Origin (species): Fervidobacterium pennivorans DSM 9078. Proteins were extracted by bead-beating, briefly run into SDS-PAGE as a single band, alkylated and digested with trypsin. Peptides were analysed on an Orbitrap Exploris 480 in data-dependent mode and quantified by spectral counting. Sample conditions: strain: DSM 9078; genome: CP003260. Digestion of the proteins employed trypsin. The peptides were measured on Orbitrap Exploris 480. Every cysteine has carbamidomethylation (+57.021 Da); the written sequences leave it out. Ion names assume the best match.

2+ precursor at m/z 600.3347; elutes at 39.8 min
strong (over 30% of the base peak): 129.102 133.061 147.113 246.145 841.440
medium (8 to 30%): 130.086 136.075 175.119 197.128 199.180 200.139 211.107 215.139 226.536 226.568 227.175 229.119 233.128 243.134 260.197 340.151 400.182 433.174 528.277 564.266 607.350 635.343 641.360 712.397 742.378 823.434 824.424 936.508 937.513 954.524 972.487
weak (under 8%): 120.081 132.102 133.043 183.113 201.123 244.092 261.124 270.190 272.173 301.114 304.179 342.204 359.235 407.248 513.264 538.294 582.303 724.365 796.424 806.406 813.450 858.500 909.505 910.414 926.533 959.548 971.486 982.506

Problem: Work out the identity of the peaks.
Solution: 133.061 y1 +N, 246.145 y2 +I, 243.134 b2 +EI, 742.378 b7, 841.440 b8 +V, 954.524 b9 +I, 229.119 y2-NH3, 342.204 y3-NH3, 538.294 b5-H2O, 724.365 b7-H2O, 823.434 b8-H2O, 936.508 b9-H2O, 215.139 a2, 813.450 a8, 926.533 a9, 199.180 int. II-CO, 200.139 int. AK, 227.175 int. II, 244.092 int. NE, 301.114 int. NEG, 400.182 int. NEGV, 937.513 b9-H2O 13C

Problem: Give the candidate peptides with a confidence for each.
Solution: EIAKNEGVIIN
P(correct): 99%

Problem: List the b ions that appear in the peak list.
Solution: b2, b7, b8 and b9.

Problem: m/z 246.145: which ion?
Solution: m/z 246.145, ion y2, the last 2 residues (IN), charge 1+.